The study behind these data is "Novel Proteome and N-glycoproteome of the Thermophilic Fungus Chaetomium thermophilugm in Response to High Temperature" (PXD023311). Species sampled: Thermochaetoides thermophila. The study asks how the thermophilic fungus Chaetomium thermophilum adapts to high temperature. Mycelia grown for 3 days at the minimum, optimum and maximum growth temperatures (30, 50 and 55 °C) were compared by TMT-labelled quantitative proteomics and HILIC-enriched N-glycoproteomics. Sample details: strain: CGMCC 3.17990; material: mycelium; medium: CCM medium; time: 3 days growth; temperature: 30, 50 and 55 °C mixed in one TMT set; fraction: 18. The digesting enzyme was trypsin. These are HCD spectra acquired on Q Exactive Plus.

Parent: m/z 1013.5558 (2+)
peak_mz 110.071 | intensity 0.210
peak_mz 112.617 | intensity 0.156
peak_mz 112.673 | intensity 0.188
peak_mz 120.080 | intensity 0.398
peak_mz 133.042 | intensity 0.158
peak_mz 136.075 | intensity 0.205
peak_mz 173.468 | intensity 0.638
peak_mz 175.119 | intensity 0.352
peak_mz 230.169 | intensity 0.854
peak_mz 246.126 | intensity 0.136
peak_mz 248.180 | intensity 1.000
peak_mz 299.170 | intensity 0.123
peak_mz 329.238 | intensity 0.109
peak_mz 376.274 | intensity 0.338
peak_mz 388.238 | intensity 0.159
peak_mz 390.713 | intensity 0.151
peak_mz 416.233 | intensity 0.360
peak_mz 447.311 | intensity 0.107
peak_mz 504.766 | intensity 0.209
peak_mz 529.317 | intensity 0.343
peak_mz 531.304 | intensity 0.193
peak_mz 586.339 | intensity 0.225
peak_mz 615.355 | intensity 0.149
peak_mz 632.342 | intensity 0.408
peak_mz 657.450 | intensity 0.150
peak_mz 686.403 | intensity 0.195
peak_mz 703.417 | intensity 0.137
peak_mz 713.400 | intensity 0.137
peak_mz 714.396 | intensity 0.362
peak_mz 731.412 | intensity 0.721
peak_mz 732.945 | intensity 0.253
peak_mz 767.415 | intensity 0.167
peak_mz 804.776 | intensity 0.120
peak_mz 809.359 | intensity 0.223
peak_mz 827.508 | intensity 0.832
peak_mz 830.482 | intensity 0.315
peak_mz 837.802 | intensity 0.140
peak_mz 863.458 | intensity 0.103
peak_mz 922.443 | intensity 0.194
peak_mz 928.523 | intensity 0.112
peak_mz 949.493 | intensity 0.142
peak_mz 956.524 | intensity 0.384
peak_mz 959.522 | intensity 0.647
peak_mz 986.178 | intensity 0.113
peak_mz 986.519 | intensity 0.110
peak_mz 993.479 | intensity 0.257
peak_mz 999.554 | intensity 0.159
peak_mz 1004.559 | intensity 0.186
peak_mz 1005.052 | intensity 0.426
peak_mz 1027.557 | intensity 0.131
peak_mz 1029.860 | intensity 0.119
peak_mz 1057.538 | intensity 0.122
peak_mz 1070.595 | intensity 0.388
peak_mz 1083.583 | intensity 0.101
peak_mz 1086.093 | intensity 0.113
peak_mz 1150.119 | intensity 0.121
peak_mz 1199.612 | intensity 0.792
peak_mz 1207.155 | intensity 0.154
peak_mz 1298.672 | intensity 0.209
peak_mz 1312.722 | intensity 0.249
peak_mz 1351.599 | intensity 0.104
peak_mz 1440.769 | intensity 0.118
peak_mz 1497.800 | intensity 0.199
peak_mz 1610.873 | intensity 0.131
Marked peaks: [(175.119, "y(1)"), (615.355, "y(6)"), (827.508, "y(8)"), (999.554, "y(10)"), (1070.595, "y(11)"), (1312.722, "y(13)"), (1440.769, "y(14)"), (1497.800, "y(15)"), (1610.873, "y(16)"), (416.233, "b(2)"), (529.317, "b(3)"), (586.339, "b(4)"), (714.396, "b(5)"), (956.524, "b(7)"), (1027.557, "b(8)"), (1199.612, "b(10)"), (1298.672, "b(11)"), (388.238, "a(2)"), (686.403, "a(5)"), (928.523, "a(7)"), (1004.559, "p-H2O++"), (1005.052, "p-NH3++"), (299.170, "int(LGQ)"), (230.169, "cleaved tag")]
Hits:
1) [TMT6plex]-GELGQLEAGDVLGQLAAR	almost certain
Calculated monoisotopic mass: 2025.1058 Da
Precursor mass error: -4.3 ppm
Explained intensity: 44%
Bond coverage: 10 of 17
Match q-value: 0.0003
Observed mass: 2025.097 Da
Order taken from the database: G1-E2, L6-E7, G9-D10, G13-A17